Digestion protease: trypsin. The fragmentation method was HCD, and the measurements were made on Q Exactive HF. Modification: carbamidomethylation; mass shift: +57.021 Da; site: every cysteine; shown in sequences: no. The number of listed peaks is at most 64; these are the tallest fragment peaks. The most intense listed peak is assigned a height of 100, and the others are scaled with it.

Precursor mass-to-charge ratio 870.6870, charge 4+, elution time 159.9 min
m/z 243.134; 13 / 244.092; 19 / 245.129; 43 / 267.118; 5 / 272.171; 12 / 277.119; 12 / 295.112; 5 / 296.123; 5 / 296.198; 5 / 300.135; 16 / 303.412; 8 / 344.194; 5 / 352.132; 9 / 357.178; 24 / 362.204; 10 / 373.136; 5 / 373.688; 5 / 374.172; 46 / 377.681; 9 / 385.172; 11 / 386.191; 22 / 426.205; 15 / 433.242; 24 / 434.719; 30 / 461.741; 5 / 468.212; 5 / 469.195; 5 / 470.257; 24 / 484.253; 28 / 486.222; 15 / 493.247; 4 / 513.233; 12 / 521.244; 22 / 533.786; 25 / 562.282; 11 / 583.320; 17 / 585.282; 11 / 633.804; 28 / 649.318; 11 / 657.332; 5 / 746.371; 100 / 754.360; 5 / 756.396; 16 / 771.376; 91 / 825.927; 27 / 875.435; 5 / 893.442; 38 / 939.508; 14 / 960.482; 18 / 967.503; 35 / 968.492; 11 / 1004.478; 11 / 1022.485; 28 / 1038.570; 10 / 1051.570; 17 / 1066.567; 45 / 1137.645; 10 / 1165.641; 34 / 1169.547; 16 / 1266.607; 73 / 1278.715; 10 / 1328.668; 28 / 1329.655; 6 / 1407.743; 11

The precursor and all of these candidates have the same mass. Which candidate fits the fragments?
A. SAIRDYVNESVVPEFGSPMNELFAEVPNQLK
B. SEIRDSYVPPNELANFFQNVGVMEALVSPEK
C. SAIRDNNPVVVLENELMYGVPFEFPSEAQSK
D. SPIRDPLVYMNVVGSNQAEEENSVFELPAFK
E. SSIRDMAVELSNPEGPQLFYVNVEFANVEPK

C - SAIRDNNPVVVLENELMYGVPFEFPSEAQSK. Ion types: b and y; matched: 0 for A, 1 for B, 25 for C, 0 for D and 0 for E.

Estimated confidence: firm
Labelled peaks: 243.13 = int. LE, 244.09 = int. EN, 245.13 = int. PF, 267.12 = int. MY-CO, 277.12 = int. FE, 295.11 = int. MY, 296.20 = int. PVV, 344.19 = y3-H2O, 352.13 = int. MYG, 357.18 = int. LEN, 362.20 = y3, 373.14 = int. ENE, 373.69 = y7^2, 374.17 = int. PFE, 377.68 = b7-NH3^2, 385.17 = int. PSEA, 386.19 = b7^2, 426.21 = b8-NH3^2, 433.24 = y4, 434.72 = b8^2, 484.25 = b9^2, 486.22 = int. LENE, 513.23 = int. PSEAQ, 521.24 = int. PFEF, 533.79 = b10^2, 562.28 = y5, 583.32 = b11^2, 585.28 = y10^2, 633.80 = y11^2, 649.32 = y6, 657.33 = b6, 746.37 = y7, 754.36 = b7-NH3, 771.38 = b7, 825.93 = b15^2, 875.44 = y8-H2O, 893.44 = y8, 939.51 = a9, 967.50 = b9, 1004.48 = y9-H2O, 1022.49 = y9, 1038.57 = a10, 1066.57 = b10, 1137.65 = a11, 1165.64 = b11, 1169.55 = y10, 1266.61 = y11, 1278.72 = b12, 1407.74 = b13